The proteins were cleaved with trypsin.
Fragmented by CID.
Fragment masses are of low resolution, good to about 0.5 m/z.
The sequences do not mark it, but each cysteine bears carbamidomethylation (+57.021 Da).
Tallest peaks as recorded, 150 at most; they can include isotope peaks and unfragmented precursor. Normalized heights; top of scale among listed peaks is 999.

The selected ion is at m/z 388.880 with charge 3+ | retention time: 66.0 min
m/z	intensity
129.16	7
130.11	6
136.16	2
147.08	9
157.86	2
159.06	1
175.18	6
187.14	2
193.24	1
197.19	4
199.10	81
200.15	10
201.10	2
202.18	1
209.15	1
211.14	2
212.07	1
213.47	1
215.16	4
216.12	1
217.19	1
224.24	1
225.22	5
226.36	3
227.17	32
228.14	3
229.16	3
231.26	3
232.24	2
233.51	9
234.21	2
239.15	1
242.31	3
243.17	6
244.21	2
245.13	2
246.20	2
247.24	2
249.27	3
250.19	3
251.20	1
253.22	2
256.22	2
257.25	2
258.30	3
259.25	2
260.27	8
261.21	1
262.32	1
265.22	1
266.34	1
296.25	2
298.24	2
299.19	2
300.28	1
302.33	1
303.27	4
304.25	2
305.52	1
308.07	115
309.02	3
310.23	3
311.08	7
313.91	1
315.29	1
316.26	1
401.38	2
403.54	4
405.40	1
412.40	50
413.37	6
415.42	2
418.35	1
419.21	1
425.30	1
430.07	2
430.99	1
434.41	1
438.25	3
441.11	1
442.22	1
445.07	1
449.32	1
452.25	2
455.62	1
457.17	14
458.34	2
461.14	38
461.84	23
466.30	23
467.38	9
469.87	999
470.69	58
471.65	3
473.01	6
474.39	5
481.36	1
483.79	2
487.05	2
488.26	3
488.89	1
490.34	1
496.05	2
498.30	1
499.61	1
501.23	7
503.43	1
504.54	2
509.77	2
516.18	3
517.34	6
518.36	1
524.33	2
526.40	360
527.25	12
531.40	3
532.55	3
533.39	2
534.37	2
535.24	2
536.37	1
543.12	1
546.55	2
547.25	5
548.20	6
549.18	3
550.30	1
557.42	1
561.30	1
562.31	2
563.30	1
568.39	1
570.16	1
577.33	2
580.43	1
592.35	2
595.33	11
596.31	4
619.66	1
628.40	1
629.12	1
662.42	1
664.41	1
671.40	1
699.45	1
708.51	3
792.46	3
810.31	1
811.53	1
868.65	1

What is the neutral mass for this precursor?
From (m/z − 1.00728) × 3 we get 1163.618 Da.

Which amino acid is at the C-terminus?
Lysine, i.e. K.

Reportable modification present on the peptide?
Negative.

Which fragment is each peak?
466.30 → y3
412.40 → y6++
469.87 → y7++
526.40 → y8++
227.17 → b2
199.10 → a2 or y4+++
467.38 → y3 iso1

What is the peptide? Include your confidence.
LIDDLEYRK
How sure: confident

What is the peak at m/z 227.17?
The peak at m/z 227.17 is assigned to b2, which represents the first 2 residues (LI), charge 1+.